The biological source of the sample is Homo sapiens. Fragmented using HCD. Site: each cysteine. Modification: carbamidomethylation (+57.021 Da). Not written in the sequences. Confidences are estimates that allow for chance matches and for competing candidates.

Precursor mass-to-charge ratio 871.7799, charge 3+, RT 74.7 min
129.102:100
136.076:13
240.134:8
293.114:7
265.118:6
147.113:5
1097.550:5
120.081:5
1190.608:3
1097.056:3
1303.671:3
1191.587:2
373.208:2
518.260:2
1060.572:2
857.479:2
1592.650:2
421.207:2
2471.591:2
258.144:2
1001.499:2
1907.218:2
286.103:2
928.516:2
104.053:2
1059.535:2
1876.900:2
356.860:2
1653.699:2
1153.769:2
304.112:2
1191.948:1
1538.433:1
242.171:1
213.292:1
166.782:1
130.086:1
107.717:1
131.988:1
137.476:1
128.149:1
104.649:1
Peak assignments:
| m/z | ion |
|---|---|
| 147.113 | y1 |
| 373.208 | y3 |
| 857.479 | y7 |
| 928.516 | y8 |
| 1190.608 | y10 |
| 1303.671 | y11 |
| 1097.056 | y19++ |
| 293.114 | b2 |
| 421.207 | b3 |
| 518.260 | b4 |
| 129.102 | y1-H2O |
| 130.086 | y1-NH3 |
| 258.144 | y2-H2O |
| 265.118 | a2 |
| 104.053 | imm M |
| 120.081 | imm F |
| 136.076 | imm Y |
| 1097.550 | y19++ isotope |
What it could be:
  YEKPPFSYNALIMMAIRQSPEK, probability 90%
Molecular formula: C119H185N29O33S2
Monoisotopic mass: 2612.3131 Da
Precursor mass error: +1.8 ppm
Explained intensity: 79%
Taxon: Homo sapiens
Residues the ladder does not order: Y1-E2, P5-L11, I16-S19, P20-E21